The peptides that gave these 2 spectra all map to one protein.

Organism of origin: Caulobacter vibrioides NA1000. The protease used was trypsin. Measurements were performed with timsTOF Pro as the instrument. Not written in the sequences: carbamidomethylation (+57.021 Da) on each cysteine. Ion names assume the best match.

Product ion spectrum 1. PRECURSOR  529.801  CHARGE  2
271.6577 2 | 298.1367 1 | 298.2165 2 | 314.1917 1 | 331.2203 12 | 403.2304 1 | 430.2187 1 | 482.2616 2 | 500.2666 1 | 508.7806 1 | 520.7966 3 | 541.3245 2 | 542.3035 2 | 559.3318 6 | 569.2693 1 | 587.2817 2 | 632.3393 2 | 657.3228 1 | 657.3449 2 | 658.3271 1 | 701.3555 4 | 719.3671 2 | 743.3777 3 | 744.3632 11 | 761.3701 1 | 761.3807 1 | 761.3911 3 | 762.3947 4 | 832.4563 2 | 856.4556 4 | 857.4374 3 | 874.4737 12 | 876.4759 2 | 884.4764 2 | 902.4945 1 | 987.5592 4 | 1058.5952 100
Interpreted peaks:
331.2203	y2
559.3318	y4
761.3911	y6
874.4737	y7
987.5592	y8
298.2165	b3
500.2666	b5
884.4764	b8
314.1917	y2-NH3
541.3245	y4-H2O
542.3035	y4-NH3
271.6577	y4-NH3(2+)
743.3777	y6-H2O
744.3632	y6-NH3
482.2616	b5-H2O
520.7966	precursor-H2O(2+)
1058.5952	precursor
Potential peptides:
#1 ALISDLDRR - almost certain, 99%

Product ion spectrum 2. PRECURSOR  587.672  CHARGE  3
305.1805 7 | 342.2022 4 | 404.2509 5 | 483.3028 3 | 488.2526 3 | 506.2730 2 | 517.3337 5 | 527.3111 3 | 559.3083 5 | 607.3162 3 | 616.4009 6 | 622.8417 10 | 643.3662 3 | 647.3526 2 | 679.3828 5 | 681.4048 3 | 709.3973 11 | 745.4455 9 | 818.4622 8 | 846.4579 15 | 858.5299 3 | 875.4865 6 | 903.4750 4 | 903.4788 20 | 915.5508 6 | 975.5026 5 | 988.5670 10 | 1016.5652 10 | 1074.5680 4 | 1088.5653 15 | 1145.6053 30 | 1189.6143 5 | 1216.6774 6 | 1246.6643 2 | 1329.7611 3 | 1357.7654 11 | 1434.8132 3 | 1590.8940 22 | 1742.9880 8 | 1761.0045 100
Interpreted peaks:
305.1805	y3
404.2509	y4
517.3337	y5
616.4009	y6
745.4455	y7
858.5299	y8
915.5508	y9
1434.8132	y13
1590.8940	y15
483.3028	b5
709.3973	b7
846.4579	b8
903.4788	b9
1016.5652	b10
1145.6053	b11
622.8417	b12(2+)
1357.7654	b13
679.3828	b13(2+)
681.4048	a7
818.4622	a8
875.4865	a9
988.5670	a10
1329.7611	a13
1761.0045	precursor
342.2022	int(LEV)
Potential peptides:
#1 GLGVRPEHGLEVIVTGK - almost certain, 99%

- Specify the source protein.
  Exodeoxyribonuclease 7 large subunit (xseA, B8GYM1).

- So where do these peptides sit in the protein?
  GLGVRPEHGLEVIVTGK (73-89), ALISDLDRR (281-289).

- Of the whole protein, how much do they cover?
  26 out of 505 residues (5%).